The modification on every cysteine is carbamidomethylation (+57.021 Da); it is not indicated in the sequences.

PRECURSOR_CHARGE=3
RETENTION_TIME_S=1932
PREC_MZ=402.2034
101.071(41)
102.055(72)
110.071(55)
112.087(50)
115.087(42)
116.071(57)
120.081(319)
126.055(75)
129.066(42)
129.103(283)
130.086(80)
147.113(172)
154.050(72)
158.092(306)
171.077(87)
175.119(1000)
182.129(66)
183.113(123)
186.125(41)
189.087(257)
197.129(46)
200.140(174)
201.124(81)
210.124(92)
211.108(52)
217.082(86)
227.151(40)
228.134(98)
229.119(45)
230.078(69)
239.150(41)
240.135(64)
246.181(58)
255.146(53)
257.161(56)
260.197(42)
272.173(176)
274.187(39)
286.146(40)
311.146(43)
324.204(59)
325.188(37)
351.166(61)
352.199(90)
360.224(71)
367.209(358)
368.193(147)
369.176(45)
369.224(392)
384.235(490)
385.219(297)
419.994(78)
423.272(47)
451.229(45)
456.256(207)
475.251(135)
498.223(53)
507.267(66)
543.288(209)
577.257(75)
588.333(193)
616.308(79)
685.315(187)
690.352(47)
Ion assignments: 175.119 = y1 +R, 272.173 = y2 +P, 369.224 = y3 +P, 456.256 = y4 +S, 543.288 = y5 +S, 690.352 = y6 +F, 257.161 = b2 +QK, 158.092 = y1-NH3, 255.146 = y2-NH3, 352.199 = y3-NH3, 239.150 = b2-H2O, 240.135 = b2-NH3, 120.081 = b2-H2O(2+), 368.193 = b3-H2O, 369.176 = b3-NH3, 498.223 = b4-NH3, 101.071 = a1, 102.055 = Imm-E, 112.087 = Imm-R-NH3
Proposed sequence: QKEEFSSPPR
Certainty: firm
Formula: C52H81N15O18
Theoretical neutral mass: 1203.5884 Da
Share of listed intensity explained: 42%
Bond coverage: 7 of 9
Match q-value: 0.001
Neutral mass: 1203.588 Da
Order not fixed by the main ion series: Q1-K2

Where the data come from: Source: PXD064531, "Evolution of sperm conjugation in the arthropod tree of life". Sample details: organism: Cuerna striata; material: spermatostyles (pooled from several males); extract: SDS-PAGE gel slice, in-gel tryptic digest; fraction: gel slice 2. Digest: trypsin. Measured on Orbitrap Fusion Lumos.